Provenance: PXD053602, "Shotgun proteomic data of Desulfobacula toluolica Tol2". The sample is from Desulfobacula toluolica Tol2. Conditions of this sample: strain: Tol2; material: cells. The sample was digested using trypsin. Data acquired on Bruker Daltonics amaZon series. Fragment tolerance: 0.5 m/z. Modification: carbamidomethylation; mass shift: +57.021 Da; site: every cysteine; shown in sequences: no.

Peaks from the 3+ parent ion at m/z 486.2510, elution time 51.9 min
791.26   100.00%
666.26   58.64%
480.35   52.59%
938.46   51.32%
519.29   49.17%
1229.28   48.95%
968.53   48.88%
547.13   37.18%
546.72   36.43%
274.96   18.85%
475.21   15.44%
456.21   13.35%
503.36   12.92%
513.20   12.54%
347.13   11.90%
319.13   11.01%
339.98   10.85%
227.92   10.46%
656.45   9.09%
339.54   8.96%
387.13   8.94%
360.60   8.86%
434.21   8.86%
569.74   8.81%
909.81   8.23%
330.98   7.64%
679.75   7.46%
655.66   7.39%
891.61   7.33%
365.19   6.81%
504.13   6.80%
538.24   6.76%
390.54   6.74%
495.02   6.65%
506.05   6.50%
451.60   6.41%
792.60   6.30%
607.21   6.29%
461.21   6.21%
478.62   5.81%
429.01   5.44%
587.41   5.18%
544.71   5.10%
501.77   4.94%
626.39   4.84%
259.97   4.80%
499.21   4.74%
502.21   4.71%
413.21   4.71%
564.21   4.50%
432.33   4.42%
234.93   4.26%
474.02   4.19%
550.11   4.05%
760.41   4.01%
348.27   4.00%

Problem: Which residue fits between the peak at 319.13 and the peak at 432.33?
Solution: gap=113.20; residue=leucine or isoleucine (L/I); residue mass=113.08

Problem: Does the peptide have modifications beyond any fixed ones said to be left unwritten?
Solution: No modifications to list.

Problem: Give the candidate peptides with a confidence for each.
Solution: VKHPSELFSIGDK
Assignment confidence: very high, 99%

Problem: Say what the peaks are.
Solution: 319.13 y3 +GDK, 432.33 y4 +I, 519.29 y5 +S, 666.26 y6 +F, 547.13 y10 2+, 1229.28 y11 +H, 227.92 b2 +VK, 365.19 b3 +H, 274.96 b5 2+ +PS, 339.98 b6 2+ +E, 791.26 b7 +L, 938.46 b8 +F, 513.20 b9 2+ +S, 569.74 b10 2+ +I, 502.21 y5-NH3, 347.13 b3-H2O, 387.13 b7-H2O 2+, 434.21 a4, 480.35 precursor-H2O 3+

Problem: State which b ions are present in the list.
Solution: b2, b3, b5, b6, b7, b8, b9 and b10.

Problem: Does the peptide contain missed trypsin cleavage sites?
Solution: Total missed: 1 (after K2).